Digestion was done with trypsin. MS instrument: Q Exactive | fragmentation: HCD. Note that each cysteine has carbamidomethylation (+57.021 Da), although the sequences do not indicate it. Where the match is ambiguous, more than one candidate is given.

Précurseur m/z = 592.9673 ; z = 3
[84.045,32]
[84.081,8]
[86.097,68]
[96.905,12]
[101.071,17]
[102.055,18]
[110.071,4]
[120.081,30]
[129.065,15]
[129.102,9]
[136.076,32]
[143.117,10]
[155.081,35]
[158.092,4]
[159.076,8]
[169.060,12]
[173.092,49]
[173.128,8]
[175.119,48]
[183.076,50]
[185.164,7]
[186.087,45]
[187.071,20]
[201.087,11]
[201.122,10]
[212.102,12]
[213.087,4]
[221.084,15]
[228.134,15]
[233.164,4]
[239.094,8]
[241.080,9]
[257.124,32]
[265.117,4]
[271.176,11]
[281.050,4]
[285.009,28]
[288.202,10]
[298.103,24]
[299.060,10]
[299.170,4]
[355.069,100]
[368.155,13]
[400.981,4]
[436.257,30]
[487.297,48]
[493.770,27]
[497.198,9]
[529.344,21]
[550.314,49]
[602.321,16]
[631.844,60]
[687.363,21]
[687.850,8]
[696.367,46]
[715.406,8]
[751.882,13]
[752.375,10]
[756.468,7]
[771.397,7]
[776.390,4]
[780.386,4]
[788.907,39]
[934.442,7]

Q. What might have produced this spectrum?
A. {"EAGQEYLDRIDAQIR": "99%"}

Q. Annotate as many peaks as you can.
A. immonium E-H2O at 84.045, immonium L/I at 86.097, immonium Q at 101.071, a1 at 102.055, internal AG at 129.065, immonium Y at 136.076, y1-NH3 at 158.092, internal DA-CO at 159.076, a2 at 173.092, y1 at 175.119, b2-H2O at 183.076, internal GQ at 186.087, internal DA at 187.071, b2 at 201.087, internal AGQ at 257.124, y2-NH3 at 271.176, y2 at 288.202, b4-H2O at 368.155, y7^2 at 436.257, y4 at 487.297, y8^2 at 493.770, b5-H2O at 497.198, y9^2 at 550.314, y5 at 602.321, y10^2 at 631.844, y11-H2O^2 at 687.363, y11-NH3^2 at 687.850, y11^2 at 696.367, y6 at 715.406, y12-NH3^2 at 751.882, y13-NH3^2 at 780.386, y13^2 at 788.907